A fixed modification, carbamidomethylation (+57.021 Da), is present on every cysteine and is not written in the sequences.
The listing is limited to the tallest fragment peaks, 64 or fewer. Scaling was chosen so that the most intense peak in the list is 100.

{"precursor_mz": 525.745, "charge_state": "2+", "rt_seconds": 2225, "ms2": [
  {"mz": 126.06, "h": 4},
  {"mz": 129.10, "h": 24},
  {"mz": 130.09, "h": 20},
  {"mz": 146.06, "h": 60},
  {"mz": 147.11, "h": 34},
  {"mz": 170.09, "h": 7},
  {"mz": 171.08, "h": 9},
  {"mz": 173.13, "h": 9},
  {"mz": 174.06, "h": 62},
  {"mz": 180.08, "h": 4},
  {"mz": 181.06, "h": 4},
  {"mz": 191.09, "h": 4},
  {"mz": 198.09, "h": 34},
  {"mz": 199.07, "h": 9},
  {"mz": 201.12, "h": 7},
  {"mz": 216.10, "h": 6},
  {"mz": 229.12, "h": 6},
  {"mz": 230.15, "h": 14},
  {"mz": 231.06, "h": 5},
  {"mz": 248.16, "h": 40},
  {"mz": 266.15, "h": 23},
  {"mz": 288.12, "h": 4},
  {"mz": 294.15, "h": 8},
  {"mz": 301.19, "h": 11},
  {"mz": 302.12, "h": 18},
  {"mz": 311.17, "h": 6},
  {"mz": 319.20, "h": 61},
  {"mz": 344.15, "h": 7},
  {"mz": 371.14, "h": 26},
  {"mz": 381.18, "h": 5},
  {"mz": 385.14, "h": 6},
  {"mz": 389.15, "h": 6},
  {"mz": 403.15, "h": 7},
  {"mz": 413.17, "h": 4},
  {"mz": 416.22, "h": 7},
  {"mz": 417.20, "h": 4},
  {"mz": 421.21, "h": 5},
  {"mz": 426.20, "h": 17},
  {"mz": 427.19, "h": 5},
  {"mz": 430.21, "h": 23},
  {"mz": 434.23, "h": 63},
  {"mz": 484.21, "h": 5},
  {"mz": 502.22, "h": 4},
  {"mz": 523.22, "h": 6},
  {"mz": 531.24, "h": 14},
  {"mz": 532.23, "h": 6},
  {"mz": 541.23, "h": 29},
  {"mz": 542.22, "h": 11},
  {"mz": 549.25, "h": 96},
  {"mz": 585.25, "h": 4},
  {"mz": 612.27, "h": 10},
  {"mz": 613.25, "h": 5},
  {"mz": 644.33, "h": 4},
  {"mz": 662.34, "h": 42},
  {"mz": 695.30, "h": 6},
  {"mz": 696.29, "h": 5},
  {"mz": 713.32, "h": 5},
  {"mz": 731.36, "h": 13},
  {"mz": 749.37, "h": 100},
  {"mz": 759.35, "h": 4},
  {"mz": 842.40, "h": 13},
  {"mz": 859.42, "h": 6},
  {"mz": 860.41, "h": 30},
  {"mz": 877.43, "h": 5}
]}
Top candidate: (+42.01)-MQSLDDATK - secure
Elemental formula: C42H71N11O18S | Monoisotopic mass: 1049.4699 Da | Source protein: Spindle assembly abnormal protein 6 homolog (SASS6, Q6UVJ0) | Position in protein: 168-176 | Observed mass: 1049.475 Da | Order not fixed by the main ion series: none
Fragment matches: 129.10 is y1-H2O | 130.09 is y1-NH3 | 146.06 is a1 | 147.11 is y1 | 173.13 is int(SL-CO) | 174.06 is b1 | 198.09 is int(QS-H2O) | 201.12 is int(SL) | 216.10 is int(QS) | 229.12 is int(LD) | 230.15 is y2-H2O | 231.06 is int(DD) | 248.16 is y2 | 288.12 is int(DAT) | 301.19 is y3-H2O | 319.20 is y3 | 344.15 is int(LDD) | 371.14 is b3-H2O | 389.15 is b3 | 403.15 is int(DDAT) | 416.22 is y4-H2O | 417.20 is y4-NH3 | 430.21 is y8-H2O²⁺ | 434.23 is y4 | 531.24 is y5-H2O | 549.25 is y5 | 644.33 is y6-H2O | 662.34 is y6 | 731.36 is y7-H2O | 749.37 is y7 | 859.42 is y8-H2O | 860.41 is y8-NH3 | 877.43 is y8

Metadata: The sample was taken from Homo sapiens. For these spectra the fragmentation method was HCD.